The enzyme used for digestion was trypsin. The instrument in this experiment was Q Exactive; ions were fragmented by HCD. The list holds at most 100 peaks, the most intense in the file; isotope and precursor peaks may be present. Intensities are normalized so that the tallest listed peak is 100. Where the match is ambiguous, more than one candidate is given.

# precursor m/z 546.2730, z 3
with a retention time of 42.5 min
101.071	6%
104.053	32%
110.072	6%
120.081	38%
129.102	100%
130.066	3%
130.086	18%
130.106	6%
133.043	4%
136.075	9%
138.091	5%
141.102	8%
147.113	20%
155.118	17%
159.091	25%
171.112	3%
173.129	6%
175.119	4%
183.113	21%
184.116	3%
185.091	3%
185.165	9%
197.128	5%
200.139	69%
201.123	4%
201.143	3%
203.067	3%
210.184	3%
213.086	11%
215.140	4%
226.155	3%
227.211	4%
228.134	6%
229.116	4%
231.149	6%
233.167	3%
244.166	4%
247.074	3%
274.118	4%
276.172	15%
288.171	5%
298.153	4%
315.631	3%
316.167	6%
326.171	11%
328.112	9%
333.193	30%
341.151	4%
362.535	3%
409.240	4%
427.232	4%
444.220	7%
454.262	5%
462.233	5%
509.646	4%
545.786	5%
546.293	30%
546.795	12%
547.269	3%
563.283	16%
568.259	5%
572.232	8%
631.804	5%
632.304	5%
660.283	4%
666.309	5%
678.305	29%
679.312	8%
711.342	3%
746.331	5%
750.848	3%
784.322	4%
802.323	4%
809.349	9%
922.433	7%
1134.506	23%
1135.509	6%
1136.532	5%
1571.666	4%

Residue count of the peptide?
Residue count: 13.

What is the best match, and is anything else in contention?
NLFKPDLMDTEWK, 0.99

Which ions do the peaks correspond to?
129.102	y1-H2O
200.139	a2
120.081	imm F
104.053	imm M
333.193	y2
678.305	y5
159.091	imm W
1134.506	y9
147.113	y1
130.086	y1-NH3
563.283	y4
276.172	int(FK)
326.171	int(PDL)
213.086	int(PD)
809.349	y6
679.312	y5 M+1
922.433	y7
444.220	y3-H2O
316.167	y2-NH3
1135.509	y9 M+1
228.134	b2
130.106	y1-H2O M+1
462.233	y3
454.262	int(KPDL)
632.304	y10++ M+1
631.804	y10++
201.123	int(DL-CO)
229.116	int(DL)
226.155	int(KP)
201.143	a2 M+1
247.074	int(MD)
185.091	int(PD-CO)

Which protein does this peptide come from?
GDH/6PGL endoplasmic bifunctional protein (LOC106582765, A0A1S3P282), residues 420 to 432; it is shared, with other genes numbering 1.